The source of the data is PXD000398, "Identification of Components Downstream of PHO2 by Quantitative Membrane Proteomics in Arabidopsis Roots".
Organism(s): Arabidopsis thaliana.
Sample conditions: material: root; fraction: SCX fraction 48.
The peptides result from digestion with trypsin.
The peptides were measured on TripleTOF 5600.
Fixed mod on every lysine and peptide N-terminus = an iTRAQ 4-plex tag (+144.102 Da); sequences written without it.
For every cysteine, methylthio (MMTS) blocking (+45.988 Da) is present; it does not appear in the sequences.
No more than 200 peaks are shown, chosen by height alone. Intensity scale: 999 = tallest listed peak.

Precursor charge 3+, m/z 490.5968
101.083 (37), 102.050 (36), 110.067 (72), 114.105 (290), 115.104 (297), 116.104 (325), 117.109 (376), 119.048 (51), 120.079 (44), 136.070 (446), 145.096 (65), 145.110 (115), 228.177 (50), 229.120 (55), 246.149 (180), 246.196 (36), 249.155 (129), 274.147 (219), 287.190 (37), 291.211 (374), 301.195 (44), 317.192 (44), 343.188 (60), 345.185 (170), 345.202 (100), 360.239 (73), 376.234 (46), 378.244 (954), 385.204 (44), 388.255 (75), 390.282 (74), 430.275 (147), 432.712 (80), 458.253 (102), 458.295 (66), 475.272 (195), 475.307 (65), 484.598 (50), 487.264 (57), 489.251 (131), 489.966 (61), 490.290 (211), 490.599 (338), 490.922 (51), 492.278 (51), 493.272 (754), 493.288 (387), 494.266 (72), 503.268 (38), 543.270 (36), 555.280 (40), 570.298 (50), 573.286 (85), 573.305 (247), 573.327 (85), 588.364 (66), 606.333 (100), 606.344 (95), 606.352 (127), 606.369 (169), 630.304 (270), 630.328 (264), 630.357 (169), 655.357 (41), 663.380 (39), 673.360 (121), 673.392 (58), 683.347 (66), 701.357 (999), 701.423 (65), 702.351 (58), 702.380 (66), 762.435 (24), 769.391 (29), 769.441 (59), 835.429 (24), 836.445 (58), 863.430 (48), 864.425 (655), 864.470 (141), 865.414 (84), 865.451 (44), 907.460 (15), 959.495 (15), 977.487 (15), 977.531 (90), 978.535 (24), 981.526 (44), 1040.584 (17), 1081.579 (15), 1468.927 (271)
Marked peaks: 291.211 y1, 378.244 y2, 493.272 y3, 606.352 y4, 385.204 y5++, 274.147 b1, 345.185 b2, 573.305 b4, 630.328 b5, 701.357 b6, 864.425 b7, 977.487 b8, 360.239 y2-H2O, 475.272 y3-H2O, 555.280 b4-H2O, 683.347 b6-H2O, 959.495 b8-H2O, 317.192 a2, 430.275 a3, 673.360 a6, 484.598 prec-H2O+++, 114.105 reporter, 115.104 reporter, 116.104 reporter, 117.109 reporter
Potential peptides: {"EAIDGAYIDSK": "almost certain"}
Elemental formula: C59[13C]6H104N14[15N]2O22
Cleavages seen: 9 of 10
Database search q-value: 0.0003
Protein match: Small ribosomal subunit protein uS17x (RPS11C, P42733)
Position in protein: 48-58
Order not shown by the fragments: I3-D4